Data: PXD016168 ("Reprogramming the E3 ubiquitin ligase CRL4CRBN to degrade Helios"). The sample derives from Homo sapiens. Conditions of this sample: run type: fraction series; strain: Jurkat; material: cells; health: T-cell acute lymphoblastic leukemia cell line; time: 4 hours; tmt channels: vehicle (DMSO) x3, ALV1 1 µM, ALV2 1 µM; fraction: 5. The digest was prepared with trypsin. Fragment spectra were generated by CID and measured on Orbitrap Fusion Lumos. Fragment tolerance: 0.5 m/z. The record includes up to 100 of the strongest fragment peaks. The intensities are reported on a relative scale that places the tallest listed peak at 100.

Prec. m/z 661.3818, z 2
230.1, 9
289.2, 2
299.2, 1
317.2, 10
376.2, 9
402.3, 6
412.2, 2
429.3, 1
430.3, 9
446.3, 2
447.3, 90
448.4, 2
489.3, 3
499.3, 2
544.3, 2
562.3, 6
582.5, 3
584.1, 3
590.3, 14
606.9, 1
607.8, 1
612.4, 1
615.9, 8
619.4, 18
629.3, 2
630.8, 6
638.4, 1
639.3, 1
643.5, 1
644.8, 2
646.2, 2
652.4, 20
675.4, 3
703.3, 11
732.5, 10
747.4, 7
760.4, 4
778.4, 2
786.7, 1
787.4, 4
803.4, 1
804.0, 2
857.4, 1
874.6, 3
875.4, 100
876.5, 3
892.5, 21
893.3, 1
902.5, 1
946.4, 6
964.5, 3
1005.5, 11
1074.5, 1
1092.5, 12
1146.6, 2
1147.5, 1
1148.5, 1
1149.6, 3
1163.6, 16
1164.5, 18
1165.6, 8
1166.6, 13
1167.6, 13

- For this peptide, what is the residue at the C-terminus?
  Lysine (K)

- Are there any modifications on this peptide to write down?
  Reportable modification: yes; a TMT 6/10/11-plex tag on the N-terminus, carbamidomethylation on C3 and a TMT 6/10/11-plex tag on K8.

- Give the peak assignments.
  376.2  y1
447.3  y2
619.4  y4
732.5  y5
892.5  y6
1005.5  y7
317.2  b1
430.3  b2
590.3  b3
703.3  b4
760.4  b5
875.4  b6
946.4  b7
289.2  a1
402.3  a2
675.4  a4
652.4  p-H2O²⁺
448.4  y2+i
876.5  b6+i
893.3  y6+i

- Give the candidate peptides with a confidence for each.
  (tmt)-SIC(cam)LGDAK(tmt)
Confidence: very high
Alternatives: none

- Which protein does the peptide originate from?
  E3 ubiquitin-protein ligase RNF213 (RNF213, Q63HN8), residues 3998 to 4005.